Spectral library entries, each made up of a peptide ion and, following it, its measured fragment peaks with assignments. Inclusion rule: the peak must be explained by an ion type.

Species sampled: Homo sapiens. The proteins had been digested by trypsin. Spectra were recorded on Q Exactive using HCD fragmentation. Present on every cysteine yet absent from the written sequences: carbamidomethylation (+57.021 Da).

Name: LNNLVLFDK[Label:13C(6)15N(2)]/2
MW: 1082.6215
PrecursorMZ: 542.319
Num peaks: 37
120.08 51 imm(F)
137.12 40 y1-H2O
155.13 46 y1
185.16 13 internal LV-CO
200.14 39 a2
210.12 4 b2-H2O
211.11 45 b2-NH3
213.16 38 internal LV
228.13 100 b2
229.09 27 internal NN
233.16 13 internal LF-CO
252.14 10 y2-H2O
261.16 4 internal LF
263.10 3 internal FD
270.15 74 y2
325.15 32 b3-NH3
326.24 5 internal LVL
327.20 42 internal NLV
342.18 58 b3
360.23 3 internal VLF
376.19 11 internal LFD
417.22 84 y3
427.27 3 a4
438.23 4 b4-NH3
440.29 12 internal NLVL
441.25 11 internal NNLV
455.26 4 b4
475.25 4 internal VLFD
530.31 85 y4
537.30 4 b5-NH3
554.33 3 b5
629.37 59 y5
742.46 20 y6
839.48 15 y7-NH3
856.50 31 y7
953.51 10 y8-NH3
970.54 15 y8
Reliability: 0.99

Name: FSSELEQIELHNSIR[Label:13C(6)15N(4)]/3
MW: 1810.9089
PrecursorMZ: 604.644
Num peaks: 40
101.07 6 imm(Q)
102.06 6 imm(E)
110.07 5 imm(H)
120.08 100 imm(F)
185.13 10 y1
189.09 4 internal SE-CO
199.07 3 internal SE-H2O
207.11 27 a2
215.14 6 internal EL-CO
217.08 11 internal SE
217.10 3 b2-H2O
225.12 2 internal EL-H2O
235.11 9 b2
240.10 4 internal EQ-H2O
243.13 9 internal EL
258.11 7 internal EQ
304.12 3 b3-H2O
312.15 4 internal SEL-H2O
318.68 5 y5++
330.16 5 internal SEL
353.18 3 internal LEQ-H2O
371.19 7 internal LEQ
375.22 3 y6++
385.24 4 y3
417.20 1 internal SSEL
459.21 1 internal SELE
496.28 1 y8++
499.29 10 y4
551.30 4 y9-H2O++
551.80 5 y9-NH3++
615.82 3 y10-H2O++
624.83 4 y10++
636.34 15 y5
681.37 4 y11++
749.43 14 y6
832.93 1 y14++
878.47 17 y7
991.56 11 y8
1102.58 3 y9-NH3
1119.62 8 y9
Reliability: 0.99

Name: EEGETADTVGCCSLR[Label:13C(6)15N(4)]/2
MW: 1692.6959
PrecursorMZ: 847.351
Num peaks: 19
102.06 9 a1
159.08 7 internal EG-CO
185.13 30 y1
187.07 60 internal EG
231.10 23 a2
241.08 32 b2-H2O
288.12 36 a3
298.10 7 b3-H2O
316.11 9 b3
385.24 9 y3
427.14 8 b4-H2O
545.28 7 y4
705.29 8 y5
762.32 100 y6
861.39 32 y7
962.44 53 y8
1077.46 60 y9
1148.49 46 y10
1249.54 42 y11
Reliability: 0.99